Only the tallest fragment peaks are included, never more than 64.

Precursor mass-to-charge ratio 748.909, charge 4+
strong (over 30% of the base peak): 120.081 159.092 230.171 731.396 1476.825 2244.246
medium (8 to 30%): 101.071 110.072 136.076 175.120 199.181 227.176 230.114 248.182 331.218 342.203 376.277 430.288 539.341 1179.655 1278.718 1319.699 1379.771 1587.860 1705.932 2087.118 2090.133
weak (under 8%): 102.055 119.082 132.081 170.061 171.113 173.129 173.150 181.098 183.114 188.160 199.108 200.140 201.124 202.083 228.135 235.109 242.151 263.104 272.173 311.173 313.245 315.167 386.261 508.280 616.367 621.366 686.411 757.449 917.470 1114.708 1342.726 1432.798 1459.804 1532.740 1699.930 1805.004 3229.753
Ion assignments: 101.071 -> imm(Q) | 120.081 -> imm(F) | 175.120 -> y1 | 199.181 -> a2 | 227.176 -> b2 | 230.171 -> tag ion | 272.173 -> y2 | 315.167 -> LSN internal | 342.203 -> b3 | 1179.655 -> y8 | 1278.718 -> y9 | 1379.771 -> y10 | 1459.804 -> y11-NH3 | 1476.825 -> y11 | 1587.860 -> y12-NH3 | 1705.932 -> y13 | 1805.004 -> y14
Sequence: LLDFGSLSNLQVTQPTVGMNFK(tmt)TPR
Reliability: 90%
Elemental formula: C131[13C]4H219N34[15N]O39S
Calculated monoisotopic mass: 2991.6055 Da
Bonds covered: 10 of 24
From protein: Small ribosomal subunit protein eS17 (RPS17, P08708)

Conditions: The specimen is from Homo sapiens. Tryptic digestion, TMT 10-plex labelling of eight samples, pooling, basic reversed-phase HPLC into 12 fractions; each fraction analysed directly for proteome and after phosphopeptide enrichment; HCD on Q Exactive HF-X; MaxQuant/Andromeda peak lists. Sample conditions: strain: iPSC line with NKX2-1 GFP and SFTPC tdTomato reporters; material: iPSC-derived alveolar epithelial type 2 cells; genotype: doxycycline-inducible KRAS G12D in AAVS1; extract: whole proteome; tmt mix: doxycycline vs vehicle. The protease here was trypsin. The mass spectrometer used for acquisition was Q Exactive HF-X. Multiply charged fragments may be listed at their singly charged m/z, since the data were charge-deconvoluted.